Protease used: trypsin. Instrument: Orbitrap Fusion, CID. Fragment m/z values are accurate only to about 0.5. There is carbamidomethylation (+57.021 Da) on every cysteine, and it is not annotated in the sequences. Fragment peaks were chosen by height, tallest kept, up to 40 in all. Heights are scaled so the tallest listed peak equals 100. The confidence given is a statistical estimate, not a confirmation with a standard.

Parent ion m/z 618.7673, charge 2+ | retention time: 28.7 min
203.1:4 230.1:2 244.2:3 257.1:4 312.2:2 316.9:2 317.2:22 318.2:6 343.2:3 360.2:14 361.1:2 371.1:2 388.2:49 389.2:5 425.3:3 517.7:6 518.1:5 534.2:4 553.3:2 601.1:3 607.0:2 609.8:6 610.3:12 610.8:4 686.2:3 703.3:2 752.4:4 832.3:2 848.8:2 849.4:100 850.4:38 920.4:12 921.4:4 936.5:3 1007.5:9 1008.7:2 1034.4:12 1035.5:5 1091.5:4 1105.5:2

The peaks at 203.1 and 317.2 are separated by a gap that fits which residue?
Here the gap is 114.1, a match for asparagine (N) with its residue mass of 114.0.

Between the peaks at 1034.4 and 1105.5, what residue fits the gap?
A difference of 71.1 is observed; it matches alanine (A), residue mass 71.0.

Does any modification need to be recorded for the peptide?
No reportable modification.

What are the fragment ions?
203.1 -> b2, 244.2 -> y2-NH3, 317.2 -> b3, 318.2 -> y3, 360.2 -> a4, 371.1 -> b4-NH3, 388.2 -> b4, 389.2 -> b4 M+1, 425.3 -> y8^2+, 517.7 -> y10^2+, 534.2 -> y5, 609.8 -> parent-H2O^2+, 703.3 -> b7, 752.4 -> y7, 832.3 -> y8-NH3, 849.4 -> y8, 850.4 -> y8 M+1, 920.4 -> y9, 921.4 -> y9 M+1, 1034.4 -> y10, 1035.5 -> y10 M+1, 1105.5 -> y11

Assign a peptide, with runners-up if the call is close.
MANAPSMSEGNK [99%]

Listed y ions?
y3, y5, y7, y8, y9, y10 and y11.

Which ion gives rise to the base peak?
What appears at m/z 849.4 is y8, namely the last 8 residues (PSMSEGNK), charge 1+.

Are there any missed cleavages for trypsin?
No.

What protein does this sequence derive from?
Uncharacterized protein (AB1Y20_011051, A0AB34IKP1), residues 209 to 220.